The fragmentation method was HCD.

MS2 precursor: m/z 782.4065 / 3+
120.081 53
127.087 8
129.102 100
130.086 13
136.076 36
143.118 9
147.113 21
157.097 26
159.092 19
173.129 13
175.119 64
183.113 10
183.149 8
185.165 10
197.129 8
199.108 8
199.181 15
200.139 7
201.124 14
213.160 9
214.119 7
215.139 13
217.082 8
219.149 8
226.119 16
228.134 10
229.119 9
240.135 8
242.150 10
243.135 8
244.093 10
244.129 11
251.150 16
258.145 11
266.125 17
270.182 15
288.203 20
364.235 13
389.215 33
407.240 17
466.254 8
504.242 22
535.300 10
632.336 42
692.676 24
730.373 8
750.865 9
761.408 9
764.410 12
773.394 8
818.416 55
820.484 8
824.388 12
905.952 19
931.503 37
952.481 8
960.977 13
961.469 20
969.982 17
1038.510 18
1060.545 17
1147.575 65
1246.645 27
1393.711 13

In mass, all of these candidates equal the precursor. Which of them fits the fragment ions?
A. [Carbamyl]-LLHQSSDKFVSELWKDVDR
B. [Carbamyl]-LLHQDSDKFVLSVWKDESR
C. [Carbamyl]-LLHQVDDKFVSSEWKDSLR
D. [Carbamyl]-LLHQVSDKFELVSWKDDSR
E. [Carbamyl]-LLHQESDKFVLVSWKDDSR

Answer: A

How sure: almost certain
Fragment annotation: 129.102: a1, 1147.575: y9, 175.119: y1, 818.416: y6, 120.081: immonium F, 632.336: y5, 931.503: y7, 389.215: y3, 1246.645: y10, 157.097: b1, 692.676: y17 3+, 504.242: y4, 961.469: y16-NH3 2+, 159.092: immonium W, 905.952: y15 2+, 1038.510: y17 2+, 266.125: internal-HQ, 407.240: b3, 1060.545: y8, 969.982: y16 2+, 251.150: internal-LH, 270.182: b2, 960.977: y16-H2O 2+, 1393.711: y11, 215.139: internal-EL-CO, 824.388: b7, 244.129: internal-DK, 535.300: b4, 761.408: y12 2+, 243.135: internal-EL, 466.254: y7 2+, 730.373: y18 3+, 217.082: internal-SE, 952.481: b8